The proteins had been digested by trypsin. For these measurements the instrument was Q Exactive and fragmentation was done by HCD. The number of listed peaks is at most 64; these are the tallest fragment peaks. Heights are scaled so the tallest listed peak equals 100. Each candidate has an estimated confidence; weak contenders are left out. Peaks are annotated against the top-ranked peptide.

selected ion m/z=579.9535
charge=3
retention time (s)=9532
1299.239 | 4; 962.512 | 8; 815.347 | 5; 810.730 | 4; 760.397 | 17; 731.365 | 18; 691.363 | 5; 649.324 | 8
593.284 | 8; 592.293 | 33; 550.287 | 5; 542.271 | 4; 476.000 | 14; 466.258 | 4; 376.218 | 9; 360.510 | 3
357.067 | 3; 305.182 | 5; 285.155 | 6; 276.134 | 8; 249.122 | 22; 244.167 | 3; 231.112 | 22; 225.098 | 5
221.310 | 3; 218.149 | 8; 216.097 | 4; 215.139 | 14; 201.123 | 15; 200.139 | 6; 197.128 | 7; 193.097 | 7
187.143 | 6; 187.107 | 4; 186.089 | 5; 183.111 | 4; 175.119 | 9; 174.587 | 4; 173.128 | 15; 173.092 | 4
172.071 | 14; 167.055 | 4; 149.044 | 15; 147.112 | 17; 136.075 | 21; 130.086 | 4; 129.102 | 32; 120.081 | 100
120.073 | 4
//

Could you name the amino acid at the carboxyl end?
K, lysine.

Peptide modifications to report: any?
Modifications to report: none.

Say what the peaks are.
147.112 y1, 218.149 y2, 305.182 y3, 376.218 y4, 592.293 y6, 691.363 y7, 962.512 y10, 550.287 y11^2, 731.365 y14^2, 129.102 y1-H2O, 130.086 y1-NH3, 200.139 y2-H2O, 201.123 y2-NH3, 649.324 y13-NH3^2, 815.347 b7-H2O, 249.122 a2, 187.143 int(LT-CO), 197.128 int(LT-H2O), 215.139 int(LT), 216.097 int(QS), 225.098 int(SH), 276.134 int(FQ), 120.081 F immonium

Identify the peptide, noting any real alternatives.
EFFQSHGLTVTDASAK
How sure: 0.99

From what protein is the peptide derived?
Arf-GAP domain-containing protein (TRIADDRAFT_64381, B3SC19, Trichoplax adhaerens), residues 91 to 106.

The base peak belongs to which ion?
Identity of m/z 120.081: F immonium - the immonium ion of phenylalanine.

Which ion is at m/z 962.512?
m/z 962.512 is identified as y10, representing the last 10 residues (GLTVTDASAK), charge 1+.